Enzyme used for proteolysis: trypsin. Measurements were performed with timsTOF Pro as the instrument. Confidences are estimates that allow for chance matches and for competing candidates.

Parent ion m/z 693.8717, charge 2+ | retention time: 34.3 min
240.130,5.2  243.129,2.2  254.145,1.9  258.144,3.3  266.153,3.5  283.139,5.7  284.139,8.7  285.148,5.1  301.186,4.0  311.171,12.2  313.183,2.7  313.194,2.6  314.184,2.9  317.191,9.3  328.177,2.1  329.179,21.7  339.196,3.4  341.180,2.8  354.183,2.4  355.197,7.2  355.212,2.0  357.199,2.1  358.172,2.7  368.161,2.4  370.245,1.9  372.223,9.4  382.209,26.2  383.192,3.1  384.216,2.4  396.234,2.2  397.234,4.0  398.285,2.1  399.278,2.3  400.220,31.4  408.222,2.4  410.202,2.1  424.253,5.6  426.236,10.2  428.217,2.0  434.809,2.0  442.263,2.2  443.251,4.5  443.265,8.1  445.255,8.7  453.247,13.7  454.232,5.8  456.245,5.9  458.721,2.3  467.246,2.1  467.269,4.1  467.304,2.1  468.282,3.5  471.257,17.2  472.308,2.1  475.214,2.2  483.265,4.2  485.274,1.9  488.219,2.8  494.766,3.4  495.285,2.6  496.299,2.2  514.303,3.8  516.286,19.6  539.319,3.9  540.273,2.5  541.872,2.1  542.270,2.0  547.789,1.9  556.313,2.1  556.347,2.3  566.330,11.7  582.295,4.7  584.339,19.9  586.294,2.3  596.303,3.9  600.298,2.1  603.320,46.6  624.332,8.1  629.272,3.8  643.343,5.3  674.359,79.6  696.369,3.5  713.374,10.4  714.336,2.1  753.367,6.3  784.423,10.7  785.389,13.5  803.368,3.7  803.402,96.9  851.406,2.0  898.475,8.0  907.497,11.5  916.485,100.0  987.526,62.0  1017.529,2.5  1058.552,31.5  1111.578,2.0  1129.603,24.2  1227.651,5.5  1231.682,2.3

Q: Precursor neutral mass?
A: 1385.729 Da, the result of (m/z minus 1.00728) times 2.

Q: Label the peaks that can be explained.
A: 317.19: y3 +AAR, 445.26: y4 +Q, 516.29: y5 +A, 603.32: y6 +S, 674.36: y7 +A, 803.40: y8 +E, 916.49: y9 +L, 987.53: y10 +A, 1058.55: y11 +A, 1129.60: y12 +A, 258.14: b3 +ASV, 329.18: b4 +A, 400.22: b5 +A, 471.26: b6 +A, 584.34: b7 +L, 713.37: b8 +E, 784.42: b9 +A, 428.22: y4-17, 586.29: y6-17, 785.39: y8-18, 898.48: y9-18, 1111.58: y12-18, 240.13: b3-18, 311.17: b4-18, 382.21: b5-18, 453.25: b6-18, 566.33: b7-18, 301.19: a4, 372.22: a5, 556.35: a7, 358.17: int ASAQ

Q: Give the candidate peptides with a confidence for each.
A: ASVAAALEASAQAAR
Confidence: firm